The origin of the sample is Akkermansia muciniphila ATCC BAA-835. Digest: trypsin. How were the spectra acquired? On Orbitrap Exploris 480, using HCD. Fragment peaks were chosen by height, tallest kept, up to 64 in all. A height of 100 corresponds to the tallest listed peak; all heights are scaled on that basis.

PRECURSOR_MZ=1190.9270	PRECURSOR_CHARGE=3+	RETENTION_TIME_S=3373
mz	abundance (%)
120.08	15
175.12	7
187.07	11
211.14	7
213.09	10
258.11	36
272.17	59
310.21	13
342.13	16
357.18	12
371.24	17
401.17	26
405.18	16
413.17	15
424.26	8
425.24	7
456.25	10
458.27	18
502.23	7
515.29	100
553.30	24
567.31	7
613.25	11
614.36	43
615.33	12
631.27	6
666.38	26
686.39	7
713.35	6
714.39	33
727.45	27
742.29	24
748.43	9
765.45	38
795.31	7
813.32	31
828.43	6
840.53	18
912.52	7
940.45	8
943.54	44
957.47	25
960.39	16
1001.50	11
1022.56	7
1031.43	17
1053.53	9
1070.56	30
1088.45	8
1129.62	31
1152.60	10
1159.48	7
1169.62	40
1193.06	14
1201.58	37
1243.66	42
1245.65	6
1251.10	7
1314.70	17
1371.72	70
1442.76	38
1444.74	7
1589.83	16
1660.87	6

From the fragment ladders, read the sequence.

The precursor is at m/z 1190.9270, its charge is 3+, and its neutral mass is 3569.759 Da.

y fragments, read from the C-terminus, starting with one water and one proton (19.018):
y1 175.12: +156.10 = R
y2 272.17: +97.05 = P
y3 371.24: +99.07 = V
y4 458.27: +87.03 = S
y5 515.29: +57.02 = G
y6 614.36: +99.07 = V
y7 727.45: +113.09 = L/I
y8 840.53: +113.08 = L/I
y9 943.54: +103.01 = C
y10 1129.62: +186.08 = W
y11 1243.66: +114.04 = N
y12 1314.70: +71.04 = A
y13 1371.72: +57.02 = G
y14 1442.76: +71.04 = A
y15 1589.83: +147.07 = F
y16 1660.87: +71.04 = A
Remaining mass between the last y ion and MH+: 1909.90 = a stretch of undetermined residues

For the b series, read from the N-terminus and start from a proton (1.007):
b(n) 187.07: +186.06 = a gap, perhaps W, or A + D, or E + G
b(n) 258.11: +71.04 = A
b(n) 405.18: +147.07 = F
b(n) 502.23: +97.05 = P
b(n) 714.39: +212.16 = a gap, perhaps L/I + V
b(n) 828.43: +114.04 = N
b(n) 957.47: +129.04 = E
b(n) 1070.56: +113.09 = L/I
b(n) 1169.62: +99.06 = V

Given the precursor mass, the b ion at 1169.62 and the y ion at 1660.87 break bonds that are 741.28 apart: a stretch of undetermined residues

From these steps alone: <186.06>AFP<212.16>NELV<741.28>AFAGANWCLLVGSVPR. L stands for leucine or isoleucine, which have the same mass.

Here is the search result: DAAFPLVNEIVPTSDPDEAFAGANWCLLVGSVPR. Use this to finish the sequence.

The gap of 186.06 is DA, calculated 186.064.
The gap of 212.16 is LV, calculated 212.152.
The gap of 741.28 is PTSDPDE, calculated 741.282.
The peptide's calculated mass is 3569.750 Da.

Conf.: 99%
Labelled peaks:
m/z 120.08: immonium F
m/z 175.12: y(1)+
m/z 187.07: b(2)+
m/z 211.14: int PL
m/z 213.09: int DP
m/z 258.11: b(3)+
m/z 272.17: y(2)+
m/z 310.21: int PLV
m/z 342.13: int PDE
m/z 357.18: int NEI
m/z 371.24: y(3)+
m/z 401.17: int PTSD
m/z 405.18: b(4)+
m/z 413.17: int PDEA
m/z 424.26: int PLVN
m/z 456.25: int LVNE
m/z 458.27: y(4)+
m/z 502.23: b(5)+
m/z 515.29: y(5)+
m/z 553.30: int PLVNE
m/z 613.25: int PTSDPD
m/z 614.36: y(6)+
m/z 631.27: int PDEAFA
m/z 666.38: int PLVNEI
m/z 686.39: a(7)+
m/z 714.39: b(7)+
m/z 727.45: y(7)+
m/z 828.43: b(8)+
m/z 840.53: y(8)+
m/z 940.45: b(9)-NH3+
m/z 943.54: y(9)+
m/z 957.47: b(9)+
m/z 1001.50: y(19)++
m/z 1053.53: b(10)-NH3+
m/z 1070.56: b(10)+
m/z 1129.62: y(10)+
m/z 1152.60: b(11)-NH3+
m/z 1169.62: b(11)+
m/z 1193.06: y(23)-NH3++
m/z 1201.58: y(23)++
m/z 1243.66: y(11)+
m/z 1251.10: y(24)++
m/z 1314.70: y(12)+
m/z 1371.72: y(13)+
m/z 1442.76: y(14)+
m/z 1589.83: y(15)+
m/z 1660.87: y(16)+